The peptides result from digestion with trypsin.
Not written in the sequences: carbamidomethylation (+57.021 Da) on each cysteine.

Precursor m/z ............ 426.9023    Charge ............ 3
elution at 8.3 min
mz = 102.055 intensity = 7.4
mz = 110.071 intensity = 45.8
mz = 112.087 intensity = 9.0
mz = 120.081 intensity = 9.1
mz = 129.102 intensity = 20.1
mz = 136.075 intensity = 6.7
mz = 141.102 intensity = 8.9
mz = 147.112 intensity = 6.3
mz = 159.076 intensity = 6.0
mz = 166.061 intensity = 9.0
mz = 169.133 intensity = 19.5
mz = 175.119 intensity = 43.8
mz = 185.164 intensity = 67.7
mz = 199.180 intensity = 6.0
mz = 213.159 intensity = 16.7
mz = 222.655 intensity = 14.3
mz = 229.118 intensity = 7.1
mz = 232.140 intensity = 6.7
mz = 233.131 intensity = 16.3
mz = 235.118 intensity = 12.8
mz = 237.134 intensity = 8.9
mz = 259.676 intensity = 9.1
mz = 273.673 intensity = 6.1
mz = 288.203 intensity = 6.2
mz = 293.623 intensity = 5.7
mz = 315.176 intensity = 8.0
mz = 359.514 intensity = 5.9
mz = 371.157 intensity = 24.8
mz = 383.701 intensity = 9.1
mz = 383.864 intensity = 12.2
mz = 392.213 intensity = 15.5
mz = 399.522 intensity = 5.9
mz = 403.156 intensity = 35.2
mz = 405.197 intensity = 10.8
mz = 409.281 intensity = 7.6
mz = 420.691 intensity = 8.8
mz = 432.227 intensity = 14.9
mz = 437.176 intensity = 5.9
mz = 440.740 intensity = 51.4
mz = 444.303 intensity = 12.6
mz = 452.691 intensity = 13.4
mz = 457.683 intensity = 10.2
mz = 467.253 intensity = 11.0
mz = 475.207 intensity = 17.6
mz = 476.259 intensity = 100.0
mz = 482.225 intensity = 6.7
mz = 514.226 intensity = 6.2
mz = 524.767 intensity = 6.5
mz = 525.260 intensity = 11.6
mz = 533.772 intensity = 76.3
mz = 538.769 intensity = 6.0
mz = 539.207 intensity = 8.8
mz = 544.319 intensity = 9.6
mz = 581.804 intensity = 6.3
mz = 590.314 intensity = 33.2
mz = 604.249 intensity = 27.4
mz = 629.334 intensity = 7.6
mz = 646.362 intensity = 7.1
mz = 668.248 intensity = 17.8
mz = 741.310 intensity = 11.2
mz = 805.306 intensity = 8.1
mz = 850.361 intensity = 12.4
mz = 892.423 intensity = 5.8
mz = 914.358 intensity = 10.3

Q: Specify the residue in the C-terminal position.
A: Arginine, i.e. R.

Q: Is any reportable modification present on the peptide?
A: No, there is none to report.

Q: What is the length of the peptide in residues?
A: Number of residues: 11.

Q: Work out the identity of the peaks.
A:
- 476.26: y(8)++
- 533.77: y(9)++
- 185.16: a(2)+
- 440.74: y(7)++
- 110.07: H immonium
- 175.12: y(1)+
- 590.31: y(10)++
- 213.16: b(2)+
- 392.21: y(6)++
- 432.23: y(7)-NH3++
- 222.66: y(3)++
- 235.12: int. PH
- 444.30: y(3)+
- 525.26: y(9)-NH3++
- 467.25: y(8)-H2O++
- 383.70: y(6)-NH3++
- 112.09: R-NH3 immonium
- 629.33: y(5)-NH3+
- 646.36: y(5)+
- 229.12: int. LD
- 524.77: y(9)-H2O++
- 581.80: y(10)-NH3++
- 437.18: int. PHSD

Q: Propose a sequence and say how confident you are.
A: VLDAPHSDLRR [firm, 99%]

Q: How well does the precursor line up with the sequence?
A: Calculated m/z: 426.9020; error: +0.8 ppm.

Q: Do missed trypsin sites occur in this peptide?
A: missed=1; after R10.

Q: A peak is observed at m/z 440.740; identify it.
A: m/z 440.740 corresponds to y(7)++, i.e. the last 7 residues (PHSDLRR), charge 2+.